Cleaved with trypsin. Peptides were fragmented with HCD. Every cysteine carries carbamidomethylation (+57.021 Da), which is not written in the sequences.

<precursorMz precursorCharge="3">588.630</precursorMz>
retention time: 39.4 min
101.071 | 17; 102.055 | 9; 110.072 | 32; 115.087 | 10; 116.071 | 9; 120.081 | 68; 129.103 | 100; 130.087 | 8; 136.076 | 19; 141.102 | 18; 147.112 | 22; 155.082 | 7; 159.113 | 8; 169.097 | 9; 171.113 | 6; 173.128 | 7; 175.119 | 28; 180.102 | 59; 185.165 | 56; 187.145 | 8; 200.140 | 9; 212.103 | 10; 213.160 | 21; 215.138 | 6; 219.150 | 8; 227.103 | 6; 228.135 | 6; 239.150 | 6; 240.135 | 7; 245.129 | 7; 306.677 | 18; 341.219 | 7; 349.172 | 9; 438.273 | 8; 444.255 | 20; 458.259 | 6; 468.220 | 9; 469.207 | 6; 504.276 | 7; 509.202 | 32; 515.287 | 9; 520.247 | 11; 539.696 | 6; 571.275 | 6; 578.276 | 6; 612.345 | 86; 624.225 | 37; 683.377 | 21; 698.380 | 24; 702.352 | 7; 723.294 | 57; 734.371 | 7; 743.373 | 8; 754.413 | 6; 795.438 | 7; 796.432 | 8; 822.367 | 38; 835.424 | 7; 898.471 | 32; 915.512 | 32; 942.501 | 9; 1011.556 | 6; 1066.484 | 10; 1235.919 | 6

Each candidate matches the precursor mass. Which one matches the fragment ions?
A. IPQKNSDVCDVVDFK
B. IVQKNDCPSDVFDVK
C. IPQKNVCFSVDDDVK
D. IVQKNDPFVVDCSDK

The answer is IVQKNDPFVVDCSDK, option D. Matched b and y fragment ions: 1 for A, 5 for B, 1 for C and 12 for D.

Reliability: high
Peak identities: 147.112 is y1, 349.172 is y3, 509.202 is y4, 624.225 is y5, 723.294 is y6, 822.367 is y7, 1066.484 is y9, 213.160 is b2, 341.219 is b3, 698.380 is b6, 795.438 is b7, 942.501 is b8, 129.103 is y1-H2O, 130.087 is y1-NH3, 185.165 is a2, 101.071 is Q immonium, 120.081 is F immonium